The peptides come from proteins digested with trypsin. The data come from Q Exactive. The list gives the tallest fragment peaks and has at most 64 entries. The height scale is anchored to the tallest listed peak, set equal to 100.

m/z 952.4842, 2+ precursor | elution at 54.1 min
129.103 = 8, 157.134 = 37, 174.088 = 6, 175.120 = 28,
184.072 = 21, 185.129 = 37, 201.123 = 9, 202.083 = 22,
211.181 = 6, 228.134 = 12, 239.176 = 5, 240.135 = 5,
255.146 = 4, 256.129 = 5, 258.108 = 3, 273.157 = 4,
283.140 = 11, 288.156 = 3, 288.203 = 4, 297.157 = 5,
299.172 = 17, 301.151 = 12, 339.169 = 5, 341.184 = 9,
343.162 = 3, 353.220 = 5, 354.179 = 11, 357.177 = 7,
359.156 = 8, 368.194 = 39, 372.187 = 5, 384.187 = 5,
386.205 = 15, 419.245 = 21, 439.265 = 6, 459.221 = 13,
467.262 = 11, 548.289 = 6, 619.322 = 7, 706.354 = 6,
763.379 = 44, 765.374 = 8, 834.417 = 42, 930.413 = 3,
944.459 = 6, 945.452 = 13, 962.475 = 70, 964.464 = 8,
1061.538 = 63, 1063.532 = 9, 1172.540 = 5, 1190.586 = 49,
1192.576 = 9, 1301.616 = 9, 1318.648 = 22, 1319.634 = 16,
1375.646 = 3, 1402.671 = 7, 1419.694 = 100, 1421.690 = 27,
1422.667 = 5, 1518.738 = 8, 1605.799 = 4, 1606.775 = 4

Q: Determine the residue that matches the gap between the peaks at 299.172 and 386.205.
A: The two peaks differ by 87.033; this matches serine (S), residue mass 87.032.

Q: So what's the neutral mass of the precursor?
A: Evaluating 2 × (m/z − 1.00728) gives 1902.954 Da.

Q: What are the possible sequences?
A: AINSVTQEVQAGSAEMLR - 99%

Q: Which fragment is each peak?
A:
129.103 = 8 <none>, 157.134 = 37 <a2>, 174.088 = 6 <int NS-CO>, 175.120 = 28 <y1>,
184.072 = 21 <int NS-H2O>, 185.129 = 37 <b2>, 201.123 = 9 <int VT>, 202.083 = 22 <int NS>,
211.181 = 6 <none>, 228.134 = 12 <int IN>, 239.176 = 5 <none>, 240.135 = 5 <none>,
255.146 = 4 <none>, 256.129 = 5 <none>, 258.108 = 3 <int QE>, 273.157 = 4 <none>,
283.140 = 11 <int NSV-H2O>, 288.156 = 3 <int SVT>, 288.203 = 4 <y2>, 297.157 = 5 <none>,
299.172 = 17 <b3>, 301.151 = 12 <int NSV>, 339.169 = 5 <int QEV-H2O>, 341.184 = 9 <none>,
343.162 = 3 <none>, 353.220 = 5 <none>, 354.179 = 11 <none>, 357.177 = 7 <int QEV>,
359.156 = 8 <int TQE>, 368.194 = 39 <b4-H2O>, 372.187 = 5 <none>, 384.187 = 5 <none>,
386.205 = 15 <b4>, 419.245 = 21 <y3>, 439.265 = 6 <none>, 459.221 = 13 <none>,
467.262 = 11 <b5-H2O>, 548.289 = 6 <y4>, 619.322 = 7 <y5>, 706.354 = 6 <y6>,
763.379 = 44 <y7>, 765.374 = 8 <none>, 834.417 = 42 <y8>, 930.413 = 3 <none>,
944.459 = 6 <y9-H2O>, 945.452 = 13 <y9-NH3>, 962.475 = 70 <y9>, 964.464 = 8 <none>,
1061.538 = 63 <y10>, 1063.532 = 9 <none>, 1172.540 = 5 <none>, 1190.586 = 49 <y11>,
1192.576 = 9 <none>, 1301.616 = 9 <y12-NH3>, 1318.648 = 22 <y12>, 1319.634 = 16 <none>,
1375.646 = 3 <none>, 1402.671 = 7 <y13-NH3>, 1419.694 = 100 <y13>, 1421.690 = 27 <none>,
1422.667 = 5 <none>, 1518.738 = 8 <none>, 1605.799 = 4 <y15>, 1606.775 = 4 <none>

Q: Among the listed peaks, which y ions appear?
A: y1, y2, y3, y4, y5, y6, y7, y8, y9, y10, y11, y12, y13 and y15.

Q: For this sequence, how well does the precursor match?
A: The expected m/z is 952.4807, making the error +3.6 ppm.

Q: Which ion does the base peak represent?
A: m/z 1419.694 represents y13, namely the last 13 residues (TQEVQAGSAEMLR), charge 1+.

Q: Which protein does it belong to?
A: Methyl-accepting chemotaxis protein (FUT82_14470, A0AAE6IVU1, Treponema phagedenis), residues 621 to 638 (other genes whose proteins hold it: 3).